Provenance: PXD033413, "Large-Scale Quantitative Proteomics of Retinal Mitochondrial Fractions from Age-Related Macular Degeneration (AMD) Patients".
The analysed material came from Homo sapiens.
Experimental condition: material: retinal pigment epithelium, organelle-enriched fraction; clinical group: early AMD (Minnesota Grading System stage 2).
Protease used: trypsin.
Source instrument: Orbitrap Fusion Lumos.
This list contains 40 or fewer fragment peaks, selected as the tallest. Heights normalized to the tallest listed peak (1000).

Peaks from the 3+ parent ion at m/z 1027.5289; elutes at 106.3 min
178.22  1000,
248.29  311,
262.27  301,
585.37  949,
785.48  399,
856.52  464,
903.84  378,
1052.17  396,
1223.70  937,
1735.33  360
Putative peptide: EVYELHVQVTEMSPAGSPAAQATVPVTIR (0.60)
Neutral mass: 3079.565 Da
Annotated peaks: 585.37 -> y5; 785.48 -> y7; 856.52 -> y8; 1223.70 -> y12